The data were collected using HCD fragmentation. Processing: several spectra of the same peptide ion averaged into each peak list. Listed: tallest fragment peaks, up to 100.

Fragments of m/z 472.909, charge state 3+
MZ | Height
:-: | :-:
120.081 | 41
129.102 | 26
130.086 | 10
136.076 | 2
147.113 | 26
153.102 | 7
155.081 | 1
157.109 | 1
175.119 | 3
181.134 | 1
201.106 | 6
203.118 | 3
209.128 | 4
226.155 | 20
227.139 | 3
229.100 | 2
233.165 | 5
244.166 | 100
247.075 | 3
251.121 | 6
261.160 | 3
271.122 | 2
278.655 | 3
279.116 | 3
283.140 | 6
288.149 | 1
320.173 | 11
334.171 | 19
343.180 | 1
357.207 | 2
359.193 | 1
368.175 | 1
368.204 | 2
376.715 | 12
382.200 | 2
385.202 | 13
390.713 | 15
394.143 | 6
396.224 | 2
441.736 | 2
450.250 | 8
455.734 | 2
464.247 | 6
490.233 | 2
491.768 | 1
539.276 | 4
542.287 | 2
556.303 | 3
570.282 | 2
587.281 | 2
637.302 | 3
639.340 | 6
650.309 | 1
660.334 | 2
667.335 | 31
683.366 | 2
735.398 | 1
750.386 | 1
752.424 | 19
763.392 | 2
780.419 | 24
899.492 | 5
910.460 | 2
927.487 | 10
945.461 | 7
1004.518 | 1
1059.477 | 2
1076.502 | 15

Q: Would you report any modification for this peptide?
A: No reportable modification.

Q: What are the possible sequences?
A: PMRPGQLFMDPK
P(correct): 0.99
Other possibilities: -

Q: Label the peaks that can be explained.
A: 120.081 is Imm-F; 129.102 is y1-18; 130.086 is y1-17; 147.113 is y1; 155.081 is internal PG; 201.106 is a2; 226.155 is y2-18; 227.139 is y2-17; 229.100 is b2; 233.165 is internal LF-28; 244.166 is y2; 247.075 is internal MD; 251.121 is internal FM-28; 261.160 is internal LF; 279.116 is internal FM; 283.140 is internal PGQ; 288.149 is internal MR; 334.171 is b6(2+); 357.207 is a3; 359.193 is y3; 368.175 is b3-17; 382.200 is b7-17(2+); 385.202 is b3; 390.713 is b7(2+); 394.143 is internal FMD; 396.224 is internal PGQL; 455.734 is b8-17(2+); 464.247 is b8(2+); 490.233 is y4; 539.276 is b5; 587.281 is b10(2+); 637.302 is y5; 639.340 is a6; 650.309 is b6-17; 660.334 is y11(2+); 667.335 is b6; 750.386 is y6; 752.424 is a7; 763.392 is b7-17; 780.419 is b7; 899.492 is a8; 910.460 is b8-17; 927.487 is b8

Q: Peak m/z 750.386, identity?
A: m/z: 750.386 | Ion: y6 | Description: the last 6 residues (LFMDPK), charge 1+